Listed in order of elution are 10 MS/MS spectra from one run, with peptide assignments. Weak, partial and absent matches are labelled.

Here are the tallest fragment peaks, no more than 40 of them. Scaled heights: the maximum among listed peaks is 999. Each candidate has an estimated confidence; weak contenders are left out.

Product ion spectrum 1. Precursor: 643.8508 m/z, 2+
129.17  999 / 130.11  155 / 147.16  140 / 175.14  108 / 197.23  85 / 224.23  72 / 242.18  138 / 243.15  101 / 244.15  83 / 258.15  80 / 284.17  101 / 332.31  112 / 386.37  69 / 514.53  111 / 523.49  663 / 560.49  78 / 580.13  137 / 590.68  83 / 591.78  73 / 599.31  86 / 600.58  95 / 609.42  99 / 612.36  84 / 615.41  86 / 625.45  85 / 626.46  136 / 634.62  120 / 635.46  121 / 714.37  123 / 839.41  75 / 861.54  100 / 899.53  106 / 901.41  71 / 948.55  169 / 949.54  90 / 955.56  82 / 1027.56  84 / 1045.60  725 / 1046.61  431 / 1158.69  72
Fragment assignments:
y1-H2O 129.17
y1 147.16
b2-H2O 224.23
b2 242.18
y2-NH3 258.15
y3 332.31
y10-H2O(2+) 514.53
y10(2+) 523.49
y5 560.49
y11(2+) 580.13
b6 612.36
y8 861.54
y9 948.55
y9 isotope 949.54
b9 955.56
y10-H2O 1027.56
y10 1045.60
y10 isotope 1046.61
y11 1158.69
Leading candidate: KLPSGEDLDGKK
Chance of being right: 0.99
Molecular formula: C55H95N15O20 | Mass error: -0.6 ppm | Intensity explained: 68% | Bonds covered: 8 of 11 | Measured neutral mass: 1285.687 Da

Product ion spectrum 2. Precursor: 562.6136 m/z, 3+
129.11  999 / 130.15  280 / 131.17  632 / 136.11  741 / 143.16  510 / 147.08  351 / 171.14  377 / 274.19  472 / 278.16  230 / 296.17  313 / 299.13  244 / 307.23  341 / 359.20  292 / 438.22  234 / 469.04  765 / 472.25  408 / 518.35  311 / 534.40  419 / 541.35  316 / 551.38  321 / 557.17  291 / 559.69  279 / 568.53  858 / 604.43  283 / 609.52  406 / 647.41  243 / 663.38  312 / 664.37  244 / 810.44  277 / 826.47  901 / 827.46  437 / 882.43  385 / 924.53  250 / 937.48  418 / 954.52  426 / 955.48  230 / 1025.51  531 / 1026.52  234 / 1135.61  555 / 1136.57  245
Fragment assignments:
b2(2+) 129.11
b3-H2O 296.17
y3 359.20
y4 472.25
y5 609.52
y8-H2O 924.53
Leading candidate: KQGEADDSM[Oxidation]VHLAIR
Chance of being right: 0.60
Measured neutral mass: 1684.819 Da

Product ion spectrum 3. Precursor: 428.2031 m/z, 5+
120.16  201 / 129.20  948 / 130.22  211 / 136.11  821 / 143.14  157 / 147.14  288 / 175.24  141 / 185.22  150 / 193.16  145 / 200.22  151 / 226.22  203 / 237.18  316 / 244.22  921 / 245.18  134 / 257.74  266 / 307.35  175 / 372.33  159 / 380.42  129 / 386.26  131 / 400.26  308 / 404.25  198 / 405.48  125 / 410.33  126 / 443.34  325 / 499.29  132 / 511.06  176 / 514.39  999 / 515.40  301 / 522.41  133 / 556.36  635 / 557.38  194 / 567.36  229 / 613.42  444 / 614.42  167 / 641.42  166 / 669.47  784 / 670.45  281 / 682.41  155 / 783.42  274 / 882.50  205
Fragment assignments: no assignments
Leading candidate: no peptide assigned
Measured neutral mass: 2135.979 Da

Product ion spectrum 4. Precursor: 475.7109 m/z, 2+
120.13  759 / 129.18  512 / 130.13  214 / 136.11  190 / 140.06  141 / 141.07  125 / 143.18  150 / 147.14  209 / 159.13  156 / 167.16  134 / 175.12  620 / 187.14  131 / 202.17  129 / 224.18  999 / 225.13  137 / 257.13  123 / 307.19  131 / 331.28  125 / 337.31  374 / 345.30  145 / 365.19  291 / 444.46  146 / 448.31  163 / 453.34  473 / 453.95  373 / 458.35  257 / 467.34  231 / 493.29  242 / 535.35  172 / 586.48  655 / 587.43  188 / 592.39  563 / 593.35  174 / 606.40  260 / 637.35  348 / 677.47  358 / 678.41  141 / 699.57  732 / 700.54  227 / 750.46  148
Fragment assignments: no assignments
Leading candidate: no peptide assigned
Measured neutral mass: 949.407 Da

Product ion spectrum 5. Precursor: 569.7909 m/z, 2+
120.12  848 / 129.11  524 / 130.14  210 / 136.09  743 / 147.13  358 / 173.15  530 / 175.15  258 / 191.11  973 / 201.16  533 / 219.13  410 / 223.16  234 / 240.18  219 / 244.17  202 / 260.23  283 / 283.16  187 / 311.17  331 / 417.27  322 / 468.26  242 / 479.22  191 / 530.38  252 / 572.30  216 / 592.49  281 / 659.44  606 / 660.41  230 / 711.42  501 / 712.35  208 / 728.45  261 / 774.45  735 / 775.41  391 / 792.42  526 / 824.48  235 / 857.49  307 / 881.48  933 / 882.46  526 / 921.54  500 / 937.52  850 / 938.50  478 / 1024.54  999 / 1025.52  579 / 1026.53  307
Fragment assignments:
y1-H2O 129.11
imm. Y 136.09
y1 147.13
b3-H2O 240.18
y4 468.26
y6 711.42
y6 isotope 712.35
y7 824.48
y8 881.48
y8 isotope 882.46
b9 921.54
Leading candidate: GSLGLNESYAK
Chance of being right: 0.95
Molecular formula: C49H79N13O18 | Mass error: +0.6 ppm | Intensity explained: 28% | Bonds covered: 6 of 10 | Measured neutral mass: 1137.567 Da

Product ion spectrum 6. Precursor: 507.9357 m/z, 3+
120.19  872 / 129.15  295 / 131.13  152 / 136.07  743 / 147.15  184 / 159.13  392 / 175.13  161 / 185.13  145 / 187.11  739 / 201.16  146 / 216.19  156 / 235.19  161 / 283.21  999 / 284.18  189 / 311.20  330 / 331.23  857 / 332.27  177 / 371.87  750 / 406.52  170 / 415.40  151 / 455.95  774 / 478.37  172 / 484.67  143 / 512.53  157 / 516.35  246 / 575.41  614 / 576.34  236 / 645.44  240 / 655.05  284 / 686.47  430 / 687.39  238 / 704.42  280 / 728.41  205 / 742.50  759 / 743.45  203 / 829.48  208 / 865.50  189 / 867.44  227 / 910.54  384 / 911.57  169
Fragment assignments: no assignments
Leading candidate: unknown
Measured neutral mass: 1520.785 Da

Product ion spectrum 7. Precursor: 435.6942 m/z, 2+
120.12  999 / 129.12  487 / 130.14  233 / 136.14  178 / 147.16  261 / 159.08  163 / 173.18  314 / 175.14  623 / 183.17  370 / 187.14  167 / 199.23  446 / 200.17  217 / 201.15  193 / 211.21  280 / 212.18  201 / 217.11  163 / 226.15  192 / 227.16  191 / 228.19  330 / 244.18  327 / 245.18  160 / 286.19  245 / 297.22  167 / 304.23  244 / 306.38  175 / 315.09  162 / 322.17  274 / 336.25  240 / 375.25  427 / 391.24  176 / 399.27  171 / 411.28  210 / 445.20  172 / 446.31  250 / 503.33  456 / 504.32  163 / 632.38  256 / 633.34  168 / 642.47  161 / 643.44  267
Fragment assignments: no assignments
Leading candidate: no reliable match
Measured neutral mass: 869.374 Da

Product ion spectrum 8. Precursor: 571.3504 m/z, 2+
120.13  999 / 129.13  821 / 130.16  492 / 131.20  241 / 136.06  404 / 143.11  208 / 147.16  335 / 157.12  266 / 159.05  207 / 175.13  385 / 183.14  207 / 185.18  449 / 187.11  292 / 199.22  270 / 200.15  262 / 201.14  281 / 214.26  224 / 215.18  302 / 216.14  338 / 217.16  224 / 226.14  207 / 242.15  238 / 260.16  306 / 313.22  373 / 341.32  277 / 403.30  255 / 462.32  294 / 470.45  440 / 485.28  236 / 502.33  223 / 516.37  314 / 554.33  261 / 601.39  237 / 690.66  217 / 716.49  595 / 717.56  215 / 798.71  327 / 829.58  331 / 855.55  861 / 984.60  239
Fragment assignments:
y1-H2O 129.13
y1 147.16
a2 157.12
b2 185.18
y2-NH3 201.14
b3 313.22
y4 403.30
y5 516.37
y7 716.49
y7 isotope 717.56
y8 829.58
Leading candidate: IAQLSILANAK
Chance of being right: 0.95
Molecular formula: C51H92N14O15 | Mass error: -0.4 ppm | Intensity explained: 31% | Bonds covered: 6 of 10 | Measured neutral mass: 1140.686 Da

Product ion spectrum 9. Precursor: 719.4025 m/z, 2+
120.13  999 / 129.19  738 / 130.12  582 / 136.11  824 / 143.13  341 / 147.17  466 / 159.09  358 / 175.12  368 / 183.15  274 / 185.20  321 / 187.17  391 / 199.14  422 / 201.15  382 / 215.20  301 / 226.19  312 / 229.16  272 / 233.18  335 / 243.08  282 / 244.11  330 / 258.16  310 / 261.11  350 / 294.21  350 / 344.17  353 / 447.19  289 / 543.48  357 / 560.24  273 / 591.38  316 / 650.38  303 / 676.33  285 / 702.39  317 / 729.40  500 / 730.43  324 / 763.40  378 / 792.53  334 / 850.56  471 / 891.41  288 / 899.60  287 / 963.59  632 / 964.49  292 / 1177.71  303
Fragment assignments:
imm. F 120.13
y1-H2O 129.19
y1 147.17
a2 233.18
b2-H2O 243.08
b2 261.11
b3-H2O 344.17
a4 447.19
a5 560.24
y5 591.38
y7 763.40
y8 850.56
y9 963.59
y9 isotope 964.49
y11 1177.71
Leading candidate: YPTILSGDLFALK
Chance of being right: 0.98
Molecular formula: C69H108N14O19 | Mass error: -0.7 ppm | Intensity explained: 41% | Bonds covered: 6 of 12 | Measured neutral mass: 1436.790 Da

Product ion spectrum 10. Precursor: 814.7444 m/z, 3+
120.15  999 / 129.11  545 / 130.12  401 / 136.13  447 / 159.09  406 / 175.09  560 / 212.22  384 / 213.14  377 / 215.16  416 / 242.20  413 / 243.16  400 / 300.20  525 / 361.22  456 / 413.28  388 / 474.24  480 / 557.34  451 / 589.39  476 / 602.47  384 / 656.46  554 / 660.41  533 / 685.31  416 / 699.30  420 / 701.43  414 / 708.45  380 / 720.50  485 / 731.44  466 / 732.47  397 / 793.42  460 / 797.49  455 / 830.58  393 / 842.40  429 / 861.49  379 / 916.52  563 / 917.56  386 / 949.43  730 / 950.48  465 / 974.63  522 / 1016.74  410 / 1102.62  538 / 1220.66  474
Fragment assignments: no assignments
Leading candidate: unknown
Measured neutral mass: 2441.211 Da

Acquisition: Sample source (organism): Exaiptasia diaphana. The digesting enzyme was trypsin. Instrument used: Orbitrap Fusion Lumos. Fragmentation used: HCD. MS2 resolution: low (0.5 m/z tolerance).